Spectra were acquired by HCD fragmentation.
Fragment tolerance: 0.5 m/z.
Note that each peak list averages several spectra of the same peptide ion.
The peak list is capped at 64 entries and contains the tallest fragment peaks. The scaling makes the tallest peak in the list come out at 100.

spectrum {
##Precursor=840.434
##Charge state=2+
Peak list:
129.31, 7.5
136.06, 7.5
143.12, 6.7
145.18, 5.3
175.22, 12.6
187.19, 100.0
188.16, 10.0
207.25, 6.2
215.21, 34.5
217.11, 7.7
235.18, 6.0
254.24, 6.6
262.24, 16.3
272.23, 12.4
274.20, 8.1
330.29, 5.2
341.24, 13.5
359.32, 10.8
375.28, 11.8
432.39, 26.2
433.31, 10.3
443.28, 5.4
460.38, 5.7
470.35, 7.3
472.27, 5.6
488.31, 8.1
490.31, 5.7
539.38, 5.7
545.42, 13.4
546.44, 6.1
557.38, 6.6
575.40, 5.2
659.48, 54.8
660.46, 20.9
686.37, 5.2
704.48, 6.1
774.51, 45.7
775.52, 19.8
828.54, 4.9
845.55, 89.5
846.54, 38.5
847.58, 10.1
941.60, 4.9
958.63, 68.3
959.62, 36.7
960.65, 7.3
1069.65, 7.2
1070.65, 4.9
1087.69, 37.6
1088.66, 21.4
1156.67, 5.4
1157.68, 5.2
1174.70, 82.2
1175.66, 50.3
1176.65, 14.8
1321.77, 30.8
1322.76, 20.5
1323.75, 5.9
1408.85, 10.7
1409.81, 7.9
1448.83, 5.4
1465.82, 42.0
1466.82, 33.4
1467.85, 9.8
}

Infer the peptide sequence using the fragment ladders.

The precursor's neutral mass is 1678.853 Da, given m/z 840.434 and charge 2+.

Reading from the C-terminal end, the y series starts at water plus a proton (19.018):
y1 175.22: +156.20 = R
y2 262.24: +87.02 = S
y3 375.28: +113.04 = L/I
y4 432.39: +57.11 = G
y5 545.42: +113.03 = L/I
y6 659.48: +114.06 = N
y7 774.51: +115.03 = D
y8 845.55: +71.04 = A
y9 958.63: +113.08 = L/I
y10 1087.69: +129.06 = E
y11 1174.70: +87.01 = S
y12 1321.77: +147.07 = F
y13 1408.85: +87.08 = S
y14 1465.82: +56.97 = G
What is left from the last y ion to MH+: 214.04 = perhaps D + V, or L/I + T (order unknown)

The b series goes from the N-terminus, and its starting value is a proton (1.007):
b2 215.21: +214.20 = perhaps D + V, or L/I + T (order unknown)
b3 272.23: +57.02 = G
b4 359.32: +87.09 = S

Result: {214.20}GSFSELADNLGLSR, incomplete where a mass is shown. Each L may be isoleucine.

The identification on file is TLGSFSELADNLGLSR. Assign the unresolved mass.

- TL: calculated 214.132, observed 214.20
Peptide mass: 1678.853 Da (calculated).

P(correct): 99%
Peak labels: 187.19 [a2], 845.55 [y8], 1174.70 [y11], 958.63 [y9], 659.48 [y6], 1175.66 [y11 isotope], 774.51 [y7], 1465.82 [y14], 846.54 [y8 isotope], 1087.69 [y10], 959.62 [y9 isotope], 215.21 [b2], 1466.82 [y14 isotope], 1321.77 [y12], 432.39 [y4], 1088.66 [y10 isotope], 660.46 [y6 isotope], 1322.76 [y12 isotope], 775.52 [y7 isotope], 262.24 [y2], 341.24 [b4-H2O], 545.42 [y5], 175.22 [y1], 272.23 [b3], 375.28 [y3], 359.32 [b4], 1408.85 [y13], 433.31 [y4 isotope], 488.31 [b5-H2O], 1409.81 [y13 isotope], 1069.65 [y10-H2O], 254.24 [b3-H2O], 546.44 [y5 isotope], 704.48 [b7-H2O], 1448.83 [y14-NH3], 1156.67 [y11-H2O], 575.40 [b6-H2O], 828.54 [y8-NH3], 941.60 [y9-NH3]